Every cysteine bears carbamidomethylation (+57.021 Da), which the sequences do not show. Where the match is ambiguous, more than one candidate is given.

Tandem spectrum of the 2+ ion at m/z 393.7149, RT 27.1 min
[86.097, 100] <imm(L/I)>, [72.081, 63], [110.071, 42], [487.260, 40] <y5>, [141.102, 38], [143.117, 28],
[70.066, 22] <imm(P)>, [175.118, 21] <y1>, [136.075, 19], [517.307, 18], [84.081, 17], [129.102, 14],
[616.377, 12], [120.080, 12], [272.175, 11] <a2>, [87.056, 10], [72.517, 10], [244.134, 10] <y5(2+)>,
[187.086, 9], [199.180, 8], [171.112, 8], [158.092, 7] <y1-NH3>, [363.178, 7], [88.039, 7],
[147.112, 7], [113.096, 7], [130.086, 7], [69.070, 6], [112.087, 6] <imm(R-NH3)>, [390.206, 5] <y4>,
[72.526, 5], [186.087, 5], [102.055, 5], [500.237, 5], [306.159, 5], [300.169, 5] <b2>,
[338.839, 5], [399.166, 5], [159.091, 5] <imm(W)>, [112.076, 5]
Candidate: LWPSGAR (75%); or something unlisted (25%)

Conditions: Source species: Nitrospira moscoviensis. Experimental condition: run type: fraction series; strain: M-1; genome: NZ_CP011801.1; material: cells; medium: NOB mineral salts medium with nitrite; setting: membrane bioreactor, steady state; extract: soluble protein fraction, high pH reversed-phase fractionated; fraction: high pH fraction 6. Protein digestion was performed with trypsin. Instrument = Q Exactive.